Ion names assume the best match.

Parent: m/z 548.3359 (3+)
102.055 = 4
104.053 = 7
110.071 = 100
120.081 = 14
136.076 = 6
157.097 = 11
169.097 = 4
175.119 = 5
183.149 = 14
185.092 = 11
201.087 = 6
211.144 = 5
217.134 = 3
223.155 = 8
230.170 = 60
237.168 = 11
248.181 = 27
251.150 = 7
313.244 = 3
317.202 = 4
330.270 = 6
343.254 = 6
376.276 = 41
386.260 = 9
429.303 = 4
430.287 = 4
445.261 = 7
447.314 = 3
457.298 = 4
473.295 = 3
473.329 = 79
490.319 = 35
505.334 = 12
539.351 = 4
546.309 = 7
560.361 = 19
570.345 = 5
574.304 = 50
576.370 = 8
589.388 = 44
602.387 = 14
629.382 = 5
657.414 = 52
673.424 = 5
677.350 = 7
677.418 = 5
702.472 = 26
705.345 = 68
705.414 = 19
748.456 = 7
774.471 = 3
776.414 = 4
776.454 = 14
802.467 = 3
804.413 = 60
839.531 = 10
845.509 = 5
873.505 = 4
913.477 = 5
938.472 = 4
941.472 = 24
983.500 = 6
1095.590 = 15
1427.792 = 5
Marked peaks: y1 376.28 | y2 473.33 | y2^2+ 237.17 | y3 560.36 | y4 657.41 | b2 505.33 | b3 576.37 | b4 705.41 | b5 776.45 | b6 873.51 | a4 677.42 | a5 748.46 | a6 845.51 | K[TMT6plex]AEA internal 629.38 | imm. E 102.06 | imm. F 120.08 | cleaved tag 230.17
Interpretation: FK[TMT6plex]AEAPLPSPK[TMT6plex]
Assignment confidence: 0.99
Mods: a TMT 6/10/11-plex tag on K2 and a TMT 6/10/11-plex tag on K11 | Precursor error: -0.1 ppm | Source protein: Neuroblast differentiation-associated protein AHNAK (AHNAK, Q09666)

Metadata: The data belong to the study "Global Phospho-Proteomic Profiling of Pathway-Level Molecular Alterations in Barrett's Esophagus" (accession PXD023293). organism=Homo sapiens. Conditions of this sample: material: esophageal biopsy; multiplexed: Barrett's esophagus, paired adjacent normal and non-Barrett's control biopsies. Enzyme: trypsin. The measurements were made on Q Exactive HF-X. Fragment peaks have been charge-reduced to 1+ wherever their charge could be determined.